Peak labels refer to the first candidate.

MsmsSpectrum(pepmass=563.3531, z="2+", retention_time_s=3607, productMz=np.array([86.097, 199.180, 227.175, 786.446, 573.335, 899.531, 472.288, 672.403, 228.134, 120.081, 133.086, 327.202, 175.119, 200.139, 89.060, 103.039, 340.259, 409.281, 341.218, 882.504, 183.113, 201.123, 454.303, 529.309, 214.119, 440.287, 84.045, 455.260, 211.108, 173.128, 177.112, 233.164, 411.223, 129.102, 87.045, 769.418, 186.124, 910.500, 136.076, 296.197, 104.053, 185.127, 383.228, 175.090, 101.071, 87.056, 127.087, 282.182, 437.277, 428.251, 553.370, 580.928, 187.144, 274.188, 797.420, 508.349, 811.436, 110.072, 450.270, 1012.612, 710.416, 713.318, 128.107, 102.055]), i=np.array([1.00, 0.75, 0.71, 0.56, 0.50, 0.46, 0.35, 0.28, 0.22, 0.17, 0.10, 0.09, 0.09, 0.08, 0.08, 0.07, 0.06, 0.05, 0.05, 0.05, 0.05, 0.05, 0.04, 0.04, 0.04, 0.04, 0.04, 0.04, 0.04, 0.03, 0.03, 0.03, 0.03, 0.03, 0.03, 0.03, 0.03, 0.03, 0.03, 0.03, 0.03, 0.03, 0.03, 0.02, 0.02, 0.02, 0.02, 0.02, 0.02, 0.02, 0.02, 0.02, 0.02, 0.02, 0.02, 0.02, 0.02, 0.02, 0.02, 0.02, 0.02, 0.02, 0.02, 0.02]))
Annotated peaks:
- 175.119: y(1) +R
- 274.188: y(2) +V
- 472.288: y(4) +PT
- 573.335: y(5) +T
- 672.403: y(6) +V
- 786.446: y(7) +N
- 899.531: y(8) +L
- 450.270: y(8)++
- 1012.612: y(9) +L
- 227.175: b(2) +LL
- 340.259: b(3) +L
- 454.303: b(4) +N
- 553.370: b(5) +V
- 455.260: y(4)-NH3
- 769.418: y(7)-NH3
- 882.504: y(8)-NH3
- 437.277: b(4)-NH3
- 199.180: a(2)
- 173.128: int(VT-CO)
- 183.113: int(VT-H2O)
- 186.124: int(NV-CO)
- 200.139: int(LN-CO)
- 201.123: int(VT)
- 214.119: int(NV)
- 228.134: int(LN)
- 327.202: int(LNV)
- 341.218: int(LLN)
- 428.251: int(LNVT)
- 440.287: int(LLNV)
- 86.097: Imm-L/I
- 87.056: Imm-N
Best candidate: LLLNVTPTVR (secure, 99%)
PTMs: none; Elemental formula: C51H92N14O14; Calculated monoisotopic mass: 1124.6917 Da; Intensity explained: 83%; Cleavages seen: 8 of 9; Neutral mass: 1124.692 Da

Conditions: Source species: Homo sapiens. The study maps TNF-alpha signaling in A549 human lung carcinoma cells using SILAC-based quantitative proteomics: a phosphoproteome time course, ubiquitin remnant (diGly) profiling after 5 and 15 min TNF-alpha, and temporal pull-downs of the FLAG-TNF receptor signaling complex. A further SILAC pull-down compares the complex after SPATA2 knockdown with control siRNA. Each run holds a mix of SILAC-labelled conditions. Sample details: strain: A549; material: cells; treatment: TNF-alpha; extract: FLAG-TNF receptor complex pull-down, in-gel digestion; method: SILAC labelling; fraction: 3. Proteins were proteolysed with trypsin. Fragmentation technique: HCD.